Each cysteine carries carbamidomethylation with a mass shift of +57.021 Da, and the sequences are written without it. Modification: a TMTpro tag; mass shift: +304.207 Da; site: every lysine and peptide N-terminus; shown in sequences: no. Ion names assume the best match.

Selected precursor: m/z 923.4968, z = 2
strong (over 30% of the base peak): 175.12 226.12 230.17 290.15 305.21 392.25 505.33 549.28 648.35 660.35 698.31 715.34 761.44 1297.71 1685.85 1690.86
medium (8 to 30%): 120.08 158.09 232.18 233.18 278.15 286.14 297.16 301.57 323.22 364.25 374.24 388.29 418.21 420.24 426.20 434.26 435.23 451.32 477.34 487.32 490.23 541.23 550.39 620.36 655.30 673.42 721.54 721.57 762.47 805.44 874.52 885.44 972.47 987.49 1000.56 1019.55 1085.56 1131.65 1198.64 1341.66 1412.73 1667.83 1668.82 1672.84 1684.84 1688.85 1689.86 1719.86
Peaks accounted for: {"175.12": "y1", "290.15": "y2", "490.23": "y4", "715.34": "y6", "885.44": "y8", "972.47": "y9", "1085.56": "y10", "1198.64": "y11", "1297.71": "y12", "1412.73": "y13", "434.26": "b1", "549.28": "b2", "648.35": "b3", "761.44": "b4", "874.52": "b5", "1131.65": "b8", "158.09": "y1-17", "698.31": "y6-17", "1000.56": "b7-18", "620.36": "a3", "226.12": "int. PQ", "297.16": "int. PQA", "426.20": "int. PQAE", "541.23": "int. PQAED", "305.21": "whole tag"}
Candidates, best first:
1. EDVILSGLPQAEDR (0.99)
PTMs: only the fixed ones; Chemical formula: C73[13C]7H133N19[15N]2O28; Theoretical neutral mass: 1844.9804 Da; Intensity explained: 48%; From protein: Spectrin repeat containing nuclear envelope protein 1 (Syne1, A0ABK0LEP2); Residues: 3545-3558

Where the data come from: The sample derives from Rattus norvegicus. Conditions of this sample: material: whole brain. Protease used: trypsin. Fragmentation: HCD; instrument: Orbitrap Fusion.